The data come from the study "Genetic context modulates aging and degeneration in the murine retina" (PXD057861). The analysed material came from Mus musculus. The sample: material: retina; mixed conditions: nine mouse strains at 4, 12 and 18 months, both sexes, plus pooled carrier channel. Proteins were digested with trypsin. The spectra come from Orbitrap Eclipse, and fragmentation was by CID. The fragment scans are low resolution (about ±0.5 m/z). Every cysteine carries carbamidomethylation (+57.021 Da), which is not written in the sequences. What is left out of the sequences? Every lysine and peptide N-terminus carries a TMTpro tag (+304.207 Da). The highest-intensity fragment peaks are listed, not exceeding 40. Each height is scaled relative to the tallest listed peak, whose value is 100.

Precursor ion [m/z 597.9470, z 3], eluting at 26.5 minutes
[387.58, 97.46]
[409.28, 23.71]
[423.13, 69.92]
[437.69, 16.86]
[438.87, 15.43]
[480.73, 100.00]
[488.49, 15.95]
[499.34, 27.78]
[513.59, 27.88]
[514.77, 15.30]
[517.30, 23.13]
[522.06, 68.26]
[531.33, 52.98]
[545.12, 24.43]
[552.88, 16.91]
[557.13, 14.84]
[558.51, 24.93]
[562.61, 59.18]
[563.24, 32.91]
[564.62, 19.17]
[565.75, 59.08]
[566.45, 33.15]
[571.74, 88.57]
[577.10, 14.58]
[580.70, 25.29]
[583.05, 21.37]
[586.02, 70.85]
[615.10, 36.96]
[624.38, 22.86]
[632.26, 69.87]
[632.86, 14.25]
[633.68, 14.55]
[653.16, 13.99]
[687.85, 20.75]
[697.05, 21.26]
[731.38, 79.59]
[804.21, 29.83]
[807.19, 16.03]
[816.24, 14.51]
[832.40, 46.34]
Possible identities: {"GHCDADTVSGTPDR": 0.99}
Precursor error: +0.8 ppm
Explained intensity: 36%
Protein match: Testis-specific Y-encoded-like protein 1 (Tspyl1, O88852)
Position in protein: 17-30
Organism: Mus musculus
Stretches of unproven order: G1-H2, C3-A5, G10-R14
Assigned peaks:
m/z 545.12: y(5)
m/z 632.26: y(6) +S
m/z 731.38: y(7) +V
m/z 832.40: y(8) +T
m/z 499.34: b(2) +GH
m/z 423.13: b(5)++ +CDA
m/z 480.73: b(6)++ +D
m/z 531.33: b(7)++ +T
m/z 580.70: b(8)++ +V
m/z 624.38: b(9)++ +S